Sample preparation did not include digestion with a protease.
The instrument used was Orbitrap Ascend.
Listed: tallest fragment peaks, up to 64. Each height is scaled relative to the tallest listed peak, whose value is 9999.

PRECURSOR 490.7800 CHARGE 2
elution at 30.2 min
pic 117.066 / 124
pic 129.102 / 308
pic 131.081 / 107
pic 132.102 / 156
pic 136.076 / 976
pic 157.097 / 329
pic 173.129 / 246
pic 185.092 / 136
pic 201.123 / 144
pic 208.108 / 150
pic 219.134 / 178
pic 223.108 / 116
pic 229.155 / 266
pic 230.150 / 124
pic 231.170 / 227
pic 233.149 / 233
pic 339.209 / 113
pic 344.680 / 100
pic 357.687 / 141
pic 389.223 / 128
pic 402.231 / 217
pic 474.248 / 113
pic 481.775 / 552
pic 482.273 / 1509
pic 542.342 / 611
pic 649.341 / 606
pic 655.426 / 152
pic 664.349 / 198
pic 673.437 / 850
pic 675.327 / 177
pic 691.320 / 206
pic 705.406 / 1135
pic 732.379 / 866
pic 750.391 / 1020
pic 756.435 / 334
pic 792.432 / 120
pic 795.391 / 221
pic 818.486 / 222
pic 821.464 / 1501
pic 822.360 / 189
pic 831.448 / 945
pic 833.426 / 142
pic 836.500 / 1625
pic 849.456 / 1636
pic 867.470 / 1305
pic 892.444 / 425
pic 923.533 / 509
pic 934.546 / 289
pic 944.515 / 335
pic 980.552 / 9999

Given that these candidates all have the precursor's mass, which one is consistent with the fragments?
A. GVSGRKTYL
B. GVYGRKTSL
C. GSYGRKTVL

Option C. Matched b and y ions: 4 for A, 5 for B and 8 for C.

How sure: firm, 99%
Fragment annotation: 980.55 -> prec+; 849.46 -> b8+; 836.50 -> y7+; 821.46 -> a8+; 750.39 -> b7+; 136.08 -> imm. Y; 831.45 -> b8-H2O+; 732.38 -> b7-H2O+; 673.44 -> y6+; 649.34 -> b6+; 481.78 -> prec-H2O++; 923.53 -> y8+; 231.17 -> y2+; 818.49 -> y7-H2O+; 132.10 -> y1+; 655.43 -> y6-H2O+; 117.07 -> a2+